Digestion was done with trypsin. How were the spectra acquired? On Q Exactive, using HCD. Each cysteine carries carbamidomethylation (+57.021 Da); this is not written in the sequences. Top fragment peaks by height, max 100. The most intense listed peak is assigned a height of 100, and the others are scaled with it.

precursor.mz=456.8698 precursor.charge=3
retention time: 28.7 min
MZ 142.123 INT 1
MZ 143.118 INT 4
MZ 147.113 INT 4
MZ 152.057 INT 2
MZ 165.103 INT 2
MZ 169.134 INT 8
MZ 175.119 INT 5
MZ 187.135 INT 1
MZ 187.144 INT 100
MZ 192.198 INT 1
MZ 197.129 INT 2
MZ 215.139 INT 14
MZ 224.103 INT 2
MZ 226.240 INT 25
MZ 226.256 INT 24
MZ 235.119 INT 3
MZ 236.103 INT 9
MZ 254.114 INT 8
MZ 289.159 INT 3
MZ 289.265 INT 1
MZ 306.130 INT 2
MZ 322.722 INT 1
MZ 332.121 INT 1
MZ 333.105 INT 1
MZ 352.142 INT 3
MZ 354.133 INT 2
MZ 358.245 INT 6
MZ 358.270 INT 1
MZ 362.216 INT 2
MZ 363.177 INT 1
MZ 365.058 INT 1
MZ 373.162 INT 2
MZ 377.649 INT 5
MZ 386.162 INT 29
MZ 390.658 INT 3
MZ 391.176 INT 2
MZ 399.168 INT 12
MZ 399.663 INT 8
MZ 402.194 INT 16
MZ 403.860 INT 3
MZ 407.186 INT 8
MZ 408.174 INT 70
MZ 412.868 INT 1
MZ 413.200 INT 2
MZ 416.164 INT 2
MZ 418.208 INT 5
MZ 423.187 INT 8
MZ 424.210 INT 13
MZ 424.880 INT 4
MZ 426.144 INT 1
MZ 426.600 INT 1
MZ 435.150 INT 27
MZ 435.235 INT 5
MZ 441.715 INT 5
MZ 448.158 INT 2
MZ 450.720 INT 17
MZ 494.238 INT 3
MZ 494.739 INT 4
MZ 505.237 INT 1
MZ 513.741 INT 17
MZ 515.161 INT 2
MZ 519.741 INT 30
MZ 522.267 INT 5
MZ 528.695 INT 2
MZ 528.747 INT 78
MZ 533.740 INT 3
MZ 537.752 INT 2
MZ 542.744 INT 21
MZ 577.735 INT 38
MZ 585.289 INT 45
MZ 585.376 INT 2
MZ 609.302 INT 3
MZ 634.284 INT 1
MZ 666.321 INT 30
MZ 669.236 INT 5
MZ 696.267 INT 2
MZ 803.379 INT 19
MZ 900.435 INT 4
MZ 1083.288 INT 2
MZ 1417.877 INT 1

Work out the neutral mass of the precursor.
Evaluating 3 × (m/z − 1.00728) gives 1367.588 Da.

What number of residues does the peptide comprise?
12 amino acid residues.

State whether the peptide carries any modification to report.
Yes, list phosphorylation on S3.

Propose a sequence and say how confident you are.
#1 TLS[Phospho]SPHGSSPYR [0.85]
#2 TLSS[Phospho]PHGSSPYR [0.15]
The site of the modification is ambiguous.

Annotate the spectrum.
y1 +R = 175.119, y3 +PY = 435.235, y4 +S = 522.267, y5 +S = 609.302, y6 +G = 666.321, y7 +H = 803.379, y7^2 = 402.194, y8 +P = 900.435, y8^2 = 450.720, y9^2 +S = 494.238, y10^2 +S[Phospho] = 577.735, y11^3 +L = 423.187, b2 +TL = 215.139, b6^2 = 352.142, y3-17 = 418.208, y4-17 = 505.237, y8-18^2 = 441.715, y10-98^2 = 528.747, y11-98^2 = 585.289, b2-18 = 197.129, a2 = 187.144, precursor-98^3 = 424.210, internal PH = 235.119, y9^2 13C = 494.739